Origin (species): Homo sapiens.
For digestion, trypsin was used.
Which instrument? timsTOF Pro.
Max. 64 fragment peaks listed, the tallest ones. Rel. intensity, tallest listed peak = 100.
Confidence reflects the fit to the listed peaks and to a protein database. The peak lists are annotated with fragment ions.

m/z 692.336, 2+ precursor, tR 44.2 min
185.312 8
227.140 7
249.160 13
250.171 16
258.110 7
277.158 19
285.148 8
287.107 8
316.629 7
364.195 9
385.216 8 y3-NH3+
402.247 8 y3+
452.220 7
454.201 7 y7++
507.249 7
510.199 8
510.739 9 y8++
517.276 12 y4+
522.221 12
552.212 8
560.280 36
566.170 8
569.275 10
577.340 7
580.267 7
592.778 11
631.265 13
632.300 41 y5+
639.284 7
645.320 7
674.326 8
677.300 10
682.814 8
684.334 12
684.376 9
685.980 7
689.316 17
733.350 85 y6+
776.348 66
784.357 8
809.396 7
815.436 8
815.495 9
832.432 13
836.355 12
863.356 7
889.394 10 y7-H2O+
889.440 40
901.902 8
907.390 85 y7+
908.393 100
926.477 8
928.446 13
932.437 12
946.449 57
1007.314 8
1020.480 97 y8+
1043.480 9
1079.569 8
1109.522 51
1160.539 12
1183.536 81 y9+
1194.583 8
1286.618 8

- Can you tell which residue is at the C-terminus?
  R, arginine.

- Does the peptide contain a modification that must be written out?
  Yes. To report: propionamide on C5.

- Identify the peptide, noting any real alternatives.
  TVYLC[Propionamide]TDDNLR
Estimated confidence: firm, 99%